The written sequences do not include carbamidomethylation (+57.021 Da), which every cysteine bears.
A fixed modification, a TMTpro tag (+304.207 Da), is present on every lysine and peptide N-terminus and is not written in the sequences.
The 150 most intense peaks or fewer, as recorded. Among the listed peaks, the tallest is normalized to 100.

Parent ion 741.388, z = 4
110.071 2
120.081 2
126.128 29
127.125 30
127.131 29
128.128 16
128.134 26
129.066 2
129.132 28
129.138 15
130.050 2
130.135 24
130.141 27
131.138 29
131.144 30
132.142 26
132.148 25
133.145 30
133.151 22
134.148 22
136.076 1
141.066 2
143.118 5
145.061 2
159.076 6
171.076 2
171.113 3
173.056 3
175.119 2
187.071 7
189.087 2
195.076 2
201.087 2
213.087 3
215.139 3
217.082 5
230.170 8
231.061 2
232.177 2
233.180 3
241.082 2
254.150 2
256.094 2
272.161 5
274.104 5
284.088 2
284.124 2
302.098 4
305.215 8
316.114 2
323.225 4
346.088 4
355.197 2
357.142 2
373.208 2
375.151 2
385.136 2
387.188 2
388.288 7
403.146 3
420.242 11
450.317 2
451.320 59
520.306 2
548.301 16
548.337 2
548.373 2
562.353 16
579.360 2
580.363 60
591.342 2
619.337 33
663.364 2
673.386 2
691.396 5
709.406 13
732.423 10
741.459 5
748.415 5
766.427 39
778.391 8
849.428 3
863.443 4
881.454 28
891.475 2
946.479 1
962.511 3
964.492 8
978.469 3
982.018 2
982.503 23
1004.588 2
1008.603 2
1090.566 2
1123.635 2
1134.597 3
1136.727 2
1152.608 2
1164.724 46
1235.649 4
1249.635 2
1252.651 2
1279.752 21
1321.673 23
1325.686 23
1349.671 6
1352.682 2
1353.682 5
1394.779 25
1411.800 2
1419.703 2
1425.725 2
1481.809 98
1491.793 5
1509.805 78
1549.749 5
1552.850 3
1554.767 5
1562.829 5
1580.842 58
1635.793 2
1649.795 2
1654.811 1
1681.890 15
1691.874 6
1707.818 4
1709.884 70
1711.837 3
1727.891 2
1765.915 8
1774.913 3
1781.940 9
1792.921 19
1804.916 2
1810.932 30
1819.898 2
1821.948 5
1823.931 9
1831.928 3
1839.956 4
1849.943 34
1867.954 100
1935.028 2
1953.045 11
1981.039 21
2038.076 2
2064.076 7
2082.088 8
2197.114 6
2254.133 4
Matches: {"DQALKDDDAETGLTDGEEK": 0.99}
PTMs: only the fixed ones; Chemical formula: C106[13C]21H207N25[15N]6O48; Explained intensity: 87%; Backbone bonds with an ion: 18 of 18; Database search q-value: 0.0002; Neutral mass: 2961.523 Da; Order taken from the database: none
Assigned peaks:
126.128,reporter
127.125,reporter
127.131,reporter
128.128,reporter
128.134,reporter
129.132,reporter
129.138,reporter
130.135,reporter
130.141,reporter
131.138,reporter
131.144,reporter
132.142,reporter
132.148,reporter
133.145,reporter
133.151,reporter
134.148,reporter
141.066,int TG-H2O
143.118,int GL-CO
145.061,int DG-CO
159.076,int TG
171.113,int GL
173.056,int DG
187.071,int DA
189.087,int TD-CO
201.087,int AE
215.139,int LT
217.082,int TD
231.061,int DD
254.150,int TGL-H2O
256.094,int TDG-H2O
272.161,int TGL
274.104,int TDG
302.098,int DDA
305.215,cleaved tag
316.114,int DAE
346.088,int DDD
373.208,int TGLT
387.188,int GLTD
403.146,int TDGE
420.242,b1
451.320,y1
520.306,a2
548.301,b2
548.337,int KD
562.353,y2-H2O
580.363,y2
591.342,a3
619.337,b3
663.364,int KDD
691.396,y3-H2O
709.406,y3
732.423,b4
748.415,y4-H2O
766.427,y4
778.391,int KDDD
863.443,y5-H2O
881.454,y5
964.492,y6-H2O
982.018,b13-H2O²⁺
982.503,y6
1134.597,y8-H2O
1136.727,a5
1152.608,y8
1164.724,b5
1235.649,y9-H2O
1279.752,b6
1394.779,b7
1481.809,a8
1491.793,b8-H2O
1509.805,b8
1552.850,a9
1562.829,b9-H2O
1580.842,b9
1681.890,a10
1691.874,b10-H2O
1709.884,b10
1792.921,b11-H2O
1810.932,b11
1839.956,a12
1849.943,b12-H2O
1867.954,b12
1953.045,a13
1981.039,b13
2064.076,b14-H2O
2082.088,b14
2197.114,b15
2254.133,b16

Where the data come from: Taxonomy: Rattus norvegicus. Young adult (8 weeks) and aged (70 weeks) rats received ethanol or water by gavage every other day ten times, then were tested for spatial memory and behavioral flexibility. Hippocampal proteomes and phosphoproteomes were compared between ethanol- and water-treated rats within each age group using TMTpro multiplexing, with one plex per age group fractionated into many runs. Digestion enzyme: trypsin. The experiment used Q Exactive HF as its mass spectrometer.